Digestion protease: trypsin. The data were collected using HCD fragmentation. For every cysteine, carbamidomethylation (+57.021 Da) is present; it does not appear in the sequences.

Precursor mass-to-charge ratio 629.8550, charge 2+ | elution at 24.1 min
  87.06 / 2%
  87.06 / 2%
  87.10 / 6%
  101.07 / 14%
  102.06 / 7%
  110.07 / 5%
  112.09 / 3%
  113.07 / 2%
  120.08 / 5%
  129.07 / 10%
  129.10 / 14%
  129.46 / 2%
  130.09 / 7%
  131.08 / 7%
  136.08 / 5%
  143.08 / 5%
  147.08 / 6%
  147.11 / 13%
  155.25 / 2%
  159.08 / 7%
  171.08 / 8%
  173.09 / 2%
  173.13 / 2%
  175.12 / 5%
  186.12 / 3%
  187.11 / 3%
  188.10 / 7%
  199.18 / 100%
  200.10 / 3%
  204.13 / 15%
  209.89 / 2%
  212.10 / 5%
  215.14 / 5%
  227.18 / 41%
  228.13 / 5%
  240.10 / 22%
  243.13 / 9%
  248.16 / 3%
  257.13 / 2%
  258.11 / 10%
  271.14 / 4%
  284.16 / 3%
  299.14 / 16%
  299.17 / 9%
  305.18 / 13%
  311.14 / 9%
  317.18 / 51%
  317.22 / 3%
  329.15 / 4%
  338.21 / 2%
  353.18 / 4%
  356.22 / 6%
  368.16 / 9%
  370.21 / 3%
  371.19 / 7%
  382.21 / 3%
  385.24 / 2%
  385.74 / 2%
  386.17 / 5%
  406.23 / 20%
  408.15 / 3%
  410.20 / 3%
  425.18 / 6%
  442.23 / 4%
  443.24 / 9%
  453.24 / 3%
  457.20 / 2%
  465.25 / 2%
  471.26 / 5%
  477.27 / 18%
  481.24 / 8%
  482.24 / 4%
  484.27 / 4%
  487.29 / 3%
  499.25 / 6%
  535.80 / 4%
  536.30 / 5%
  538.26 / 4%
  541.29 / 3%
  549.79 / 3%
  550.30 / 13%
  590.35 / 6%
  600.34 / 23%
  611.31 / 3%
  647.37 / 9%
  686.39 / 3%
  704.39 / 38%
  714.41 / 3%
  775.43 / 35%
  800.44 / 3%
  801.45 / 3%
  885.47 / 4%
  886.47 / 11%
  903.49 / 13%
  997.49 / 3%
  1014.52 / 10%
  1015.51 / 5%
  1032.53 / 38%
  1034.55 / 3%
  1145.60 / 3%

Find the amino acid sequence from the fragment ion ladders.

Precursor (2+) at m/z 629.8550: neutral mass 1257.695 Da.

The y ladder begins at 19.018 (water plus a proton) and is read from the C-terminus:
y1 147.11: +128.09 = K
y2 204.13: +57.02 = G
y3 305.18: +101.05 = T
y4 406.23: +101.05 = T
y5 477.27: +71.04 = A
y6 590.35: +113.08 = L/I
y7 647.37: +57.02 = G
y8 704.39: +57.02 = G
y9 775.43: +71.04 = A
y10 903.49: +128.06 = Q
y11 1032.53: +129.04 = E
From the last y ion to the whole peptide (MH+): 226.17 = perhaps L/I + L/I

b series, N-terminal residue first, counted from a proton (1.007):
b2 227.18: +226.17 = perhaps L/I + L/I
b3 356.22: +129.04 = E
b4 484.27: +128.05 = Q

These steps get as far as [226.17]EQAGGLATTGK, leaving the gaps open. L stands for leucine or isoleucine, which have the same mass.

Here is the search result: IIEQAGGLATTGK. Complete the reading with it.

226.17: II, 226.168 by calculation
Total: 1257.693 Da calculated, 1257.695 Da from the precursor.

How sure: 99%
Ion assignments:
147.11	y1
204.13	y2
305.18	y3
406.23	y4
477.27	y5
590.35	y6
647.37	y7
704.39	y8
775.43	y9
903.49	y10
1032.53	y11
227.18	b2
356.22	b3
484.27	b4
129.10	y1-H2O
130.09	y1-NH3
186.12	y2-H2O
187.11	y2-NH3
686.39	y8-H2O
886.47	y10-NH3
443.24	y10-H2O++
1014.52	y11-H2O
1015.51	y11-NH3
338.21	b3-H2O
199.18	a2
129.07	internal-AG
131.08	internal-TG-CO
159.08	internal-TG
173.09	internal-AT
200.10	internal-QA
215.14	internal-IE-CO
228.13	internal-GGL
240.10	internal-EQ-H2O
243.13	internal-IE
257.13	internal-QAG
258.11	internal-EQ
299.17	internal-AGGL
311.14	internal-EQA-H2O
329.15	internal-EQA
353.18	internal-IEQ-H2O
371.19	internal-IEQ
386.17	internal-EQAG
442.23	internal-IEQA
101.07	Q immonium
102.06	E immonium